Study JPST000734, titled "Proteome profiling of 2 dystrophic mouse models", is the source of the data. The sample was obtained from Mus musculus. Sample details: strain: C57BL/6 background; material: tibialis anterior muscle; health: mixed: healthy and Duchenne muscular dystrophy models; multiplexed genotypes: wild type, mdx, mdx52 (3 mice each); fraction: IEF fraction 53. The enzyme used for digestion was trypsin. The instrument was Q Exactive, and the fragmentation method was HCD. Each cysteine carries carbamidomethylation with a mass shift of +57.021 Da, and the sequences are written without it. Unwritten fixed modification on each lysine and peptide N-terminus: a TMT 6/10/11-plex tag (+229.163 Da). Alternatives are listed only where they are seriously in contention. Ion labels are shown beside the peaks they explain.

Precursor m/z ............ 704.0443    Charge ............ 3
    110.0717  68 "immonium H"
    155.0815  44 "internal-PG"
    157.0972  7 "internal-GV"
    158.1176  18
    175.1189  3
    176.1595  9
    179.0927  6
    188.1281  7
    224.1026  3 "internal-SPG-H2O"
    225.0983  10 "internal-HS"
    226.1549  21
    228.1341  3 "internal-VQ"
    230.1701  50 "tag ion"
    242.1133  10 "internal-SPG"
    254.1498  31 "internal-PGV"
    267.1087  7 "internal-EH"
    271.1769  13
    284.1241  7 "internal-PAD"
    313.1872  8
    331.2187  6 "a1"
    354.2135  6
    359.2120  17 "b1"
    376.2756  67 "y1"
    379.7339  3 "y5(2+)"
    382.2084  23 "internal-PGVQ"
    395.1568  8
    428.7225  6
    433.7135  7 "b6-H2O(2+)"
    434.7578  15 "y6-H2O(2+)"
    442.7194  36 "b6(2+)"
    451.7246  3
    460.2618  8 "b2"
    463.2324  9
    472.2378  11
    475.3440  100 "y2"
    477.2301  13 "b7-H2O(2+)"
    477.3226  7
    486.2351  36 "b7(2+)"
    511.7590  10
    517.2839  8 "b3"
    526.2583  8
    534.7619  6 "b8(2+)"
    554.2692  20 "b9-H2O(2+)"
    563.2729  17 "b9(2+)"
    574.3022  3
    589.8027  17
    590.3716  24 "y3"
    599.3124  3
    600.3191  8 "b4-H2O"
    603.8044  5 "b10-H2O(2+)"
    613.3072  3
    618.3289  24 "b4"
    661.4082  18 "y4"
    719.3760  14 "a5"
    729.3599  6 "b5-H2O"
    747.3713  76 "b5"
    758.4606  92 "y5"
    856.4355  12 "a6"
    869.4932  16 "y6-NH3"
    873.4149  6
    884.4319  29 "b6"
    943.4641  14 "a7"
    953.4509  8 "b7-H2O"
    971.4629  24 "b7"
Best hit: ETGTEHSPGVQPADVK - high
Mods: only the fixed ones; Precursor mass error: +0.1 ppm; Intensity explained: 84%; Bond coverage: 14 of 15; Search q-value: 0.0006; From protein: Mth938 domain-containing protein (Aamdc, Q8R0P4); Precursor neutral mass: 2109.111 Da; Order taken from the database: V10-Q11